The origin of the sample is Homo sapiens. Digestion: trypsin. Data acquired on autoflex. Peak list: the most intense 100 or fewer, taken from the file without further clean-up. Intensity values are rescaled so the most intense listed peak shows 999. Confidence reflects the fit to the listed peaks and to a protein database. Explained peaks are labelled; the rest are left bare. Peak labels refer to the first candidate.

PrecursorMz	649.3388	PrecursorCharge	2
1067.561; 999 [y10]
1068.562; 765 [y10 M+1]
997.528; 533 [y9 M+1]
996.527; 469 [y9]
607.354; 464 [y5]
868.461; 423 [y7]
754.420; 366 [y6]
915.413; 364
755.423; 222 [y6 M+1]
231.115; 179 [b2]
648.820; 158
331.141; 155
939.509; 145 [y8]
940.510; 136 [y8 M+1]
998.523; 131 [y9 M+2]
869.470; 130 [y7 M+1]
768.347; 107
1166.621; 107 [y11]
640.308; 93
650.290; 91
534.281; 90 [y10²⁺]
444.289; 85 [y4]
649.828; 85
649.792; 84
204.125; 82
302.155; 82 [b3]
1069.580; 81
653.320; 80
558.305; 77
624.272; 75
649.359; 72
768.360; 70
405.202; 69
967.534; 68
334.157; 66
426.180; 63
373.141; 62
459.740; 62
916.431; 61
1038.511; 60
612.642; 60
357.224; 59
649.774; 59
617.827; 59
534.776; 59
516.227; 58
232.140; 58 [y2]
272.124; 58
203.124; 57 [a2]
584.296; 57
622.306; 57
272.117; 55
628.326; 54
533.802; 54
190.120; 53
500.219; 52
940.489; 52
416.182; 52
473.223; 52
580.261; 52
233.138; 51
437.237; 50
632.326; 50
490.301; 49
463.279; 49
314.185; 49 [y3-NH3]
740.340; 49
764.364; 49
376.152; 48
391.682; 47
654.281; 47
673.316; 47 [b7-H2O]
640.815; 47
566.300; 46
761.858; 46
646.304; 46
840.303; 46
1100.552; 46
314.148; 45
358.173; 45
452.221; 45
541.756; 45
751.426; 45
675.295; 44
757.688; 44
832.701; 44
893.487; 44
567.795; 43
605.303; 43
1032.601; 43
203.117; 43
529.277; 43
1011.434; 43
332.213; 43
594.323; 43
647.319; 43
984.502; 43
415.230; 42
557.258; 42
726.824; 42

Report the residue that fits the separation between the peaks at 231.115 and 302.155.
The difference is 71.040, which corresponds to alanine (A), residue mass 71.037.

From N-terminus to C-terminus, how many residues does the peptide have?
Length: 12 residues.

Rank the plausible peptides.
MVAGANFYIVGR
Reliability: 0.99
Likely interfering peptide: AEALFDFTGNSK (2+, m/z 650.31): b3 272.12, y6 653.32, y7 768.35, y8 915.41